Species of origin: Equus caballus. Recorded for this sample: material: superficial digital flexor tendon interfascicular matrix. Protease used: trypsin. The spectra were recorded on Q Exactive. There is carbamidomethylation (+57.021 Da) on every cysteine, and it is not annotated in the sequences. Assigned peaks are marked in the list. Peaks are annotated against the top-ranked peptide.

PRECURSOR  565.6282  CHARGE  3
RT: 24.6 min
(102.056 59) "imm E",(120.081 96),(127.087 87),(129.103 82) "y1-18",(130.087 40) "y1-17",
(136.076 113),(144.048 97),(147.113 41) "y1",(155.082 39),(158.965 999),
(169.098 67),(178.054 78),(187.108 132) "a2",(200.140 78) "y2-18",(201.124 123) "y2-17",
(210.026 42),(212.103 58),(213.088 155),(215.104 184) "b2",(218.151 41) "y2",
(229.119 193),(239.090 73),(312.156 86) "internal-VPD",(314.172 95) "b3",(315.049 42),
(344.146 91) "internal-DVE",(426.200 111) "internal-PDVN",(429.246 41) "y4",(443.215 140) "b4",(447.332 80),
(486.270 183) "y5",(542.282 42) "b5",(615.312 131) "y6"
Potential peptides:
1. VDVEVPDVNIEGPNAK (99%)
Modifications: none
Monoisotopic mass: 1693.8523 Da
Precursor error: +6.2 ppm
Explained intensity: 43%
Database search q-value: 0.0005
Protein: AHNAK nucleoprotein (AHNAK, A0A3Q2HJF2)
Residues: 1418-1433
Protein's organism: Equus caballus
Neutral mass: 1693.863 Da